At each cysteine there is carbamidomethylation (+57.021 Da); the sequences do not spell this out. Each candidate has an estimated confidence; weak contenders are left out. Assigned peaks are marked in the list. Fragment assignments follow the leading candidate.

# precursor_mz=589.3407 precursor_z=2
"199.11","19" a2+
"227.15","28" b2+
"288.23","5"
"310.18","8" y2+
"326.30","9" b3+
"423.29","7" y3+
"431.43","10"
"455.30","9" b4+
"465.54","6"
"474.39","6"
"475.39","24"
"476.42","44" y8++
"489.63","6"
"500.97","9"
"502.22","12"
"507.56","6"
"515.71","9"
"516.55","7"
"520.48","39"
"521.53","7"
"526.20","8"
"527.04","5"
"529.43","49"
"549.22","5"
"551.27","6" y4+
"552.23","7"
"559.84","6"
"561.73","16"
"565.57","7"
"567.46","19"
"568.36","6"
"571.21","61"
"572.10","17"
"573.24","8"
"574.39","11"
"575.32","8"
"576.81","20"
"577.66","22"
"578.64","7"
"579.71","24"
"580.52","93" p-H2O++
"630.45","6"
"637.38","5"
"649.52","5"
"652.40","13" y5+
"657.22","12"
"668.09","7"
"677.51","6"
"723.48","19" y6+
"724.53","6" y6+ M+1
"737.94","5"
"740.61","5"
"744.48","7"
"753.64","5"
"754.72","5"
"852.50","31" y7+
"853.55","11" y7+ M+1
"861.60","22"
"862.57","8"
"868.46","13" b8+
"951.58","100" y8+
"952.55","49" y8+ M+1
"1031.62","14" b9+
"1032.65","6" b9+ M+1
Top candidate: IIVEATQLYK
How sure: 99%
PTMs: none | Elemental formula: C55H92N12O16 | Theoretical neutral mass: 1176.6754 Da | Precursor mass error: -7.3 ppm | Intensity explained: 47% | Bond coverage: 8 of 9 | Order not shown by the fragments: none

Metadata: Species sampled: Chlamydomonas reinhardtii. Sample details: run type: fraction series; strain: UTEX 2337 (cell wall-less); material: whole cells; extract: nuclear extract (CelLytic PN kit); method: size exclusion fractionation (BioSep-SEC-s4000), Orbitrap Fusion; fraction: 34. Digestion was done with trypsin. Expect fragment mass errors of up to 0.5 m/z.